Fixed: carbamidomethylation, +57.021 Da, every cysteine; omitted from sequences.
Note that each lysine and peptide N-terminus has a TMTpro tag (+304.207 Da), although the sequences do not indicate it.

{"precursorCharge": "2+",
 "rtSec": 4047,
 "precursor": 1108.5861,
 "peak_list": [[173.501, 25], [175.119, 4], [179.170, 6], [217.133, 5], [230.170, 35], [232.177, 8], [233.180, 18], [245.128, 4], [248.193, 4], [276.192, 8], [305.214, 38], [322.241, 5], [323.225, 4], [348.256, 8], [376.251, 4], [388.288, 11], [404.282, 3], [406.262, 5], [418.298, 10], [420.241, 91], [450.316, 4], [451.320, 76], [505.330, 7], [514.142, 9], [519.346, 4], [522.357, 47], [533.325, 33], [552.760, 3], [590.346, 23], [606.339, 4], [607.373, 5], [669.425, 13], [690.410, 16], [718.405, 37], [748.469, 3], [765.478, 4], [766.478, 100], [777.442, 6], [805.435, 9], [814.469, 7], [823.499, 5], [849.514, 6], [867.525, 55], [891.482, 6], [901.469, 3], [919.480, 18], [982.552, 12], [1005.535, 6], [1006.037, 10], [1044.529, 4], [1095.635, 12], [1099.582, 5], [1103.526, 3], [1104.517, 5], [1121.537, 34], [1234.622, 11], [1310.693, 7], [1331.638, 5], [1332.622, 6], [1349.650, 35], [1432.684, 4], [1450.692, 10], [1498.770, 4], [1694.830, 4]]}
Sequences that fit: {"DLGQSNSDLDTPFAK": "99%"}
Modified residues: only the fixed ones
Chemical formula: C84[13C]14H156N20[15N]4O33
Precursor error: -1.9 ppm
Cleavages seen: 13 of 14
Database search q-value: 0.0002
Protein's organism: Rattus norvegicus
Observed mass: 2215.158 Da
Order not fixed by the main ion series: S7-D8
Labelled peaks:
451.320,y1
522.357,y2
669.425,y3
766.478,y4
867.525,y5
982.552,y6
1095.635,y7
1498.770,y11
420.241,b1
533.325,b2
590.346,b3
718.405,b4
805.435,b5
919.480,b6
1121.537,b8
1234.622,b9
1349.650,b10
1450.692,b11
1694.830,b13
748.469,y4-H2O
849.514,y5-H2O
901.469,b6-H2O
1103.526,b8-H2O
1104.517,b8-NH3
1331.638,b10-H2O
1332.622,b10-NH3
1432.684,b11-H2O
505.330,a2
690.410,a4
777.442,a5
891.482,a6
1099.582,parent-H2O^2
217.133,int. PF-CO
245.128,int. PF
305.214,tag ion

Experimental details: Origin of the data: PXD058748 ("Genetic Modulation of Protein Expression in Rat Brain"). The sample was taken from Rattus norvegicus. Recorded for this sample: material: whole brain. Cleaved with trypsin. MS instrument: Orbitrap Fusion | fragmentation: HCD.